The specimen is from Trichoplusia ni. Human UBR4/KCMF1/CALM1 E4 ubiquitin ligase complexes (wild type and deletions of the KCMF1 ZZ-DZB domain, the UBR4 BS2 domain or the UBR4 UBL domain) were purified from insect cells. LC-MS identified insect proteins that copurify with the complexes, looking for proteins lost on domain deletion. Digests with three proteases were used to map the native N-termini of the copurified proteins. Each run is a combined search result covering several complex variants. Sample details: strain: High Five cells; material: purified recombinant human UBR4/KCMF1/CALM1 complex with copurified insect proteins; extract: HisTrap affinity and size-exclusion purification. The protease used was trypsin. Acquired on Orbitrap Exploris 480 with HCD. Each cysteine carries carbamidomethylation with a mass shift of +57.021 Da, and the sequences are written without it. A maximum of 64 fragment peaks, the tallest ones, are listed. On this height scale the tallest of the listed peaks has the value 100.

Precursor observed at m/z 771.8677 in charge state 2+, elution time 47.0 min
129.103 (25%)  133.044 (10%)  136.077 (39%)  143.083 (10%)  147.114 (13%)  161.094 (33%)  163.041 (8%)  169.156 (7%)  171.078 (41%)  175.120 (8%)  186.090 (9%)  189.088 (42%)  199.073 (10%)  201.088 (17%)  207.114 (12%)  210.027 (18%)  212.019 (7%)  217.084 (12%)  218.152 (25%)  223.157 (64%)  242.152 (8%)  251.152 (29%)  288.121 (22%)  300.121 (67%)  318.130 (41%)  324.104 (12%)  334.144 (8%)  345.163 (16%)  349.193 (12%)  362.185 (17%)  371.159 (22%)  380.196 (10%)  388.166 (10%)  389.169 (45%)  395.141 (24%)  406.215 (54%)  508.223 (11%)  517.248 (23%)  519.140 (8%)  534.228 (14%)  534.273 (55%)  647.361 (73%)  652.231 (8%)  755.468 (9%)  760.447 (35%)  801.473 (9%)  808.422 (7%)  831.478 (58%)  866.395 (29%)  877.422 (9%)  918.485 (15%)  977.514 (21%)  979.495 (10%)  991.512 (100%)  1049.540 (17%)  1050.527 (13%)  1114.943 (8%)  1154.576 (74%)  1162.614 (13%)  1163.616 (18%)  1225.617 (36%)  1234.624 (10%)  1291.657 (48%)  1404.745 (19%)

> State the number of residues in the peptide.
It has 14 residues.

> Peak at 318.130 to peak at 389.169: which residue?
Observed 71.039, residue mass 71.037, matched to alanine (A).

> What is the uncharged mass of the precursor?
In daltons, 1541.721, from (m/z − 1.00728) × 2.

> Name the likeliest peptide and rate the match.
TSEAYCAIIQGMAK (prob. 99%)

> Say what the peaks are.
991.51 y9
1154.58 y10
647.36 y6
300.12 b3-H2O
831.48 y8
534.27 y5
406.22 y4
389.17 b4
189.09 b2
318.13 b3
171.08 b2-H2O
136.08 immonium Y
1225.62 y11
760.45 y7
161.09 a2
129.10 y1-H2O
218.15 y2
395.14 int. AYC
517.25 y5-NH3
371.16 b4-H2O
288.12 int. SEA
201.09 int. EA
345.16 int. CAI
534.23 b5-H2O
147.11 y1
217.08 int. SE
324.10 int. YC
349.19 y3
508.22 int. YCAI
388.17 int. QGMA
133.04 immonium C(cam)
199.07 int. SE-H2O
186.09 int. QG
242.15 int. IQ

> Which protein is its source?
Protein PTCD3 homolog, mitochondrial-like (LOC113508484, A0A7E5X4M0), residues 237 to 250.

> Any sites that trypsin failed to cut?
No site was missed.